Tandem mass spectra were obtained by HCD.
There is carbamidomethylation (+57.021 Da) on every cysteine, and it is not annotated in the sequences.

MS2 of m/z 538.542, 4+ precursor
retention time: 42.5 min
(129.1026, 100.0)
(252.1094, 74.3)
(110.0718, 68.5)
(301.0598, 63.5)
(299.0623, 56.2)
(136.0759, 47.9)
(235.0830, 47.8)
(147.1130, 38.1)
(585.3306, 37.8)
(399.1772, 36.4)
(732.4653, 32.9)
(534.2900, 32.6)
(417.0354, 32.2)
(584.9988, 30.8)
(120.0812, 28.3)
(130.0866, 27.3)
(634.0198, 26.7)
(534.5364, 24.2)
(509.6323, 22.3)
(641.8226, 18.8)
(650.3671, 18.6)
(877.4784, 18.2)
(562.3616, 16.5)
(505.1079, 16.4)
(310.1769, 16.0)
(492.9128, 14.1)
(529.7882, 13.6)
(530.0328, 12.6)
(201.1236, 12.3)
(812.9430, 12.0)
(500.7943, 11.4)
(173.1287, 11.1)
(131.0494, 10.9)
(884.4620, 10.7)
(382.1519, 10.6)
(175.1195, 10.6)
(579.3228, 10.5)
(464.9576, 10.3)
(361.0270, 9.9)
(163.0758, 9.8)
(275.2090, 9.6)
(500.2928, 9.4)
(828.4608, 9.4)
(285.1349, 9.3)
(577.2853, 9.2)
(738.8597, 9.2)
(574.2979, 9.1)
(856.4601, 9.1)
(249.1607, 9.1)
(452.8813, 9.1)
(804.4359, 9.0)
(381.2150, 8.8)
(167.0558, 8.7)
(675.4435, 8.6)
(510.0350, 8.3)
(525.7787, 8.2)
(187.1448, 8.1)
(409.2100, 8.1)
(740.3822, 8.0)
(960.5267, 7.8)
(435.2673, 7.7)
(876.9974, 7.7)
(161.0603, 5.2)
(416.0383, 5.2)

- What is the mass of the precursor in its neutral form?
  The expression (m/z − 1.00728) × 4 evaluates to 2150.139 Da.

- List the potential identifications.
  NHFPEIRPGSFHGLSSLKK (confidence 99%)

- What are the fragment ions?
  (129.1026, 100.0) y1-H2O
(252.1094, 74.3) b2
(110.0718, 68.5) immonium H
(301.0598, 63.5) ?
(299.0623, 56.2) ?
(136.0759, 47.9) ?
(235.0830, 47.8) b2-NH3
(147.1130, 38.1) y1
(585.3306, 37.8) y16 3+ isotope
(399.1772, 36.4) b3
(732.4653, 32.9) y7
(534.2900, 32.6) parent-NH3 4+
(417.0354, 32.2) ?
(584.9988, 30.8) y16 3+
(120.0812, 28.3) immonium F
(130.0866, 27.3) y1-NH3
(634.0198, 26.7) y17 3+
(534.5364, 24.2) parent-NH3 4+ isotope
(509.6323, 22.3) y14 3+
(641.8226, 18.8) b11 2+
(650.3671, 18.6) internal PEIRPG
(877.4784, 18.2) ?
(562.3616, 16.5) y5
(505.1079, 16.4) ?
(310.1769, 16.0) ?
(492.9128, 14.1) b13 3+
(529.7882, 13.6) ?
(530.0328, 12.6) ?
(201.1236, 12.3) internal LS
(812.9430, 12.0) ?
(500.7943, 11.4) y9-NH3 2+ isotope
(173.1287, 11.1) internal LS-CO
(131.0494, 10.9) ?
(884.4620, 10.7) ?
(382.1519, 10.6) b3-NH3
(175.1195, 10.6) ?
(579.3228, 10.5) ?
(464.9576, 10.3) ?
(361.0270, 9.9) ?
(163.0758, 9.8) ?
(275.2090, 9.6) y2
(500.2928, 9.4) y9-NH3 2+
(828.4608, 9.4) y15 2+
(285.1349, 9.3) internal HF
(577.2853, 9.2) ?
(738.8597, 9.2) b13 2+
(574.2979, 9.1) ?
(856.4601, 9.1) ?
(249.1607, 9.1) ?
(452.8813, 9.1) ?
(804.4359, 9.0) ?
(381.2150, 8.8) ?
(167.0558, 8.7) ?
(675.4435, 8.6) y6
(510.0350, 8.3) y18 4+
(525.7787, 8.2) ?
(187.1448, 8.1) ?
(409.2100, 8.1) ?
(740.3822, 8.0) ?
(960.5267, 7.8) ?
(435.2673, 7.7) y8 2+
(876.9974, 7.7) y16 2+
(161.0603, 5.2) ?
(416.0383, 5.2) ?